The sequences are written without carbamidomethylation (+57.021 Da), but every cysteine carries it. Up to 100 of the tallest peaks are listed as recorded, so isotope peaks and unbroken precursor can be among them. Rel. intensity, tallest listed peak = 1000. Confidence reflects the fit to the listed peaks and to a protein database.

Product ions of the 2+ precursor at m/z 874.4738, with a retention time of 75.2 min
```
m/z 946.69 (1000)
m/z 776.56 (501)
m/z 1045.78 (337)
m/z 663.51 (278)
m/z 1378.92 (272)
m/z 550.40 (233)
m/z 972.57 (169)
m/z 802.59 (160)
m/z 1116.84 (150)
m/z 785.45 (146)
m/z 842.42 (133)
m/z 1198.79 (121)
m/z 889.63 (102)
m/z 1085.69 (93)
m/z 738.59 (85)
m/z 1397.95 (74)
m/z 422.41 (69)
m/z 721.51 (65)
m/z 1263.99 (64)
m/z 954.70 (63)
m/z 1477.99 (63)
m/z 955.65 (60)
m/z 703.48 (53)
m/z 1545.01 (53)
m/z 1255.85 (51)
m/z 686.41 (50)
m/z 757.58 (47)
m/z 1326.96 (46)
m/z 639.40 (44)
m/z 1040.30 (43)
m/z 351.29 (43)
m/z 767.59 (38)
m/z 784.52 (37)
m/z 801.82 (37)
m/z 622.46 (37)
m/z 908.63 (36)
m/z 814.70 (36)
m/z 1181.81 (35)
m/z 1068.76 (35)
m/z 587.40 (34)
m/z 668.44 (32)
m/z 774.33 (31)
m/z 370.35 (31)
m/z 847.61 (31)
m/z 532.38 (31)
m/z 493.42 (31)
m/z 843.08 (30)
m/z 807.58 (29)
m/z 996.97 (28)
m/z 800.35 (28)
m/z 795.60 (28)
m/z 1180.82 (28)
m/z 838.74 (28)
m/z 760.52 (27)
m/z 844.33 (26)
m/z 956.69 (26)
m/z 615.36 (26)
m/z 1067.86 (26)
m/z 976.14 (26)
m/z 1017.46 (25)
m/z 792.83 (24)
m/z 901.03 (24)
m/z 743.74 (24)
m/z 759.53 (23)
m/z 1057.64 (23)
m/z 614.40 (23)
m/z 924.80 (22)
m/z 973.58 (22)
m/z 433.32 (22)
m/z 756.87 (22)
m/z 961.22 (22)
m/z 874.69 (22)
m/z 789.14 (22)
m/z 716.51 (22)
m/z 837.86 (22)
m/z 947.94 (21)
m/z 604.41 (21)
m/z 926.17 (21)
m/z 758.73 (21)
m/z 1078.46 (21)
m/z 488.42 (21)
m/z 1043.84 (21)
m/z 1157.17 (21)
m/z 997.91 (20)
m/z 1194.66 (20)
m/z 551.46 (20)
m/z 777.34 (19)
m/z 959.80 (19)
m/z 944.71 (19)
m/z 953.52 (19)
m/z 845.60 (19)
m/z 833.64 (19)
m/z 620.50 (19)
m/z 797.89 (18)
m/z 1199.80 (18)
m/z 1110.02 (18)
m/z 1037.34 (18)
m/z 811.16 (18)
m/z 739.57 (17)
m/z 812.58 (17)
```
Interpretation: GNVVDM(ox)AVGIIIGAAFGK
Probability: 99%
Other candidates: none
Theoretical neutral mass: 1746.9338 Da; Mass error: -0.5 ppm; Share of listed intensity explained: 72%; Bonds covered: 14 of 17; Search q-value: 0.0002; Measured neutral mass: 1746.933 Da; Stretches of unproven order: G1-N2, D5-M6, G17-K18
Peak annotations: y3 351.29; y4 422.41; y5 493.42; y6 550.40; y7 663.51; y8 776.56; y9 889.63; y10 946.69; y11 1045.78; y12 1116.84; y14 1378.92; y15 1477.99; y16^2+ 789.14; b4 370.35; b7 703.48; b8 802.59; b10 972.57; b11 1085.69; b12 1198.79; b13 1255.85; b14 1326.96; b15 1397.95; b16 1545.01; b6-H2O 614.40; b6-NH3 615.36; b7-NH3 686.41; b8-H2O 784.52; b8-NH3 785.45; b9-NH3 842.42; b10-H2O 954.70; b11-NH3 1068.76; b12-H2O 1180.82; b12-NH3 1181.81; a6 604.41; y6 isotope 551.46; b10 isotope 973.58; b12 isotope 1199.80

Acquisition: Proteins were subjected to digestion with trypsin. Fragment m/z values are accurate only to about 0.5.